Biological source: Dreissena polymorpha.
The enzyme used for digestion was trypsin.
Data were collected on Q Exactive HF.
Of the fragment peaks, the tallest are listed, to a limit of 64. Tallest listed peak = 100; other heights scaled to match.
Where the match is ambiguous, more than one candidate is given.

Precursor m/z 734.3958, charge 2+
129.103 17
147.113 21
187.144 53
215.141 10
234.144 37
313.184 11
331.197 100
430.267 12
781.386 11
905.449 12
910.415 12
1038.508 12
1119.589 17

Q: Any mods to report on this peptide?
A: No, none to report.

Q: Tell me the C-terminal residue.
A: Lysine, K.

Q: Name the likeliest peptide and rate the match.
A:
#1 TLAETHQEKVPSK | very high, 99%

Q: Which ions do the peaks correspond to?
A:
mz,ion
147.11,y1
234.14,y2
331.20,y3
430.27,y4
215.14,b2
781.39,b7
910.42,b8
1038.51,b9
129.10,y1-H2O
313.18,y3-H2O
1119.59,b10-H2O
187.14,a2

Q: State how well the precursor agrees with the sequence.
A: The theoretical m/z is 734.3937, which gives an error of +2.8 ppm.